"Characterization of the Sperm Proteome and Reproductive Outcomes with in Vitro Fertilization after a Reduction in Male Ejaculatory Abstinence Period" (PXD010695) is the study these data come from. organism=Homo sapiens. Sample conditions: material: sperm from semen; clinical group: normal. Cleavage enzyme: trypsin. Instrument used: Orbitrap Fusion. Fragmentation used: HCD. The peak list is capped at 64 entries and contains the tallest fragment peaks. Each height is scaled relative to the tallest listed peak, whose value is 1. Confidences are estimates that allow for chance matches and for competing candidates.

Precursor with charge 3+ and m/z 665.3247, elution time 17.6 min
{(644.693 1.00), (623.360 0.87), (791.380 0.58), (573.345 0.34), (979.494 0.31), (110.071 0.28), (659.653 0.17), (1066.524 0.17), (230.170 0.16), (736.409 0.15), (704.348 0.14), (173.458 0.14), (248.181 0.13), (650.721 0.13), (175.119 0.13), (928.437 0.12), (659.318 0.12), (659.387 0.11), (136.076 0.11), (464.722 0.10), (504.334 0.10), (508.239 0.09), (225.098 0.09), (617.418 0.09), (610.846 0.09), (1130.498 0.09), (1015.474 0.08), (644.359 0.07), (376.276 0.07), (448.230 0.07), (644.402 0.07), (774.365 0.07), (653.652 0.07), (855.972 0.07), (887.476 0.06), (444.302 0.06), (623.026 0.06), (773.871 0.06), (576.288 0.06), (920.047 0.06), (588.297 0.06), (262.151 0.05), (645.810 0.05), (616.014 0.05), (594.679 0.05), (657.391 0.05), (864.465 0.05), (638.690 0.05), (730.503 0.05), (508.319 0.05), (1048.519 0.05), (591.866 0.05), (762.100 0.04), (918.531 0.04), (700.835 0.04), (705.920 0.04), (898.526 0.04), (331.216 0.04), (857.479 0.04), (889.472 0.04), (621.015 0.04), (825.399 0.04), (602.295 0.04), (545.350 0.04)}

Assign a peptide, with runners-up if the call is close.
1) (+229.16)-TLEYQDSHSQQWSR (firm, 99%)

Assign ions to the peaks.
- imm(H), 110.071
- imm(Y), 136.076
- y1, 175.119
- SH internal, 225.098
- tag ion, 230.170
- y2, 262.151
- b1, 331.216
- b2, 444.302
- y3, 448.230
- y7 2+, 464.722
- y8 2+, 508.239
- a3, 545.350
- b3, 573.345
- y4, 576.288
- b8 2+, 602.295
- b9 2+, 645.810
- precursor-H2O 3+, 659.318
- precursor-NH3 3+, 659.653
- b10-H2O 2+, 700.835
- y5, 704.348
- b4, 736.409
- b11 2+, 773.871
- b11 2+ isotope, 774.365
- y6, 791.380
- b5, 864.465
- y7, 928.437
- b6, 979.494
- y8, 1015.474
- b7-H2O, 1048.519
- b7, 1066.524
- y9, 1130.498

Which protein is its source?
Apoptosis facilitator Bcl-2-like protein 14 (BCL2L14, Q9BZR8), residues 119 to 132.

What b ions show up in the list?
b1, b2, b3, b4, b5, b6, b7, b8, b9 and b11.

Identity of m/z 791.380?
For m/z 791.380, the assignment is y6: the last 6 residues (SQQWSR), charge 1+.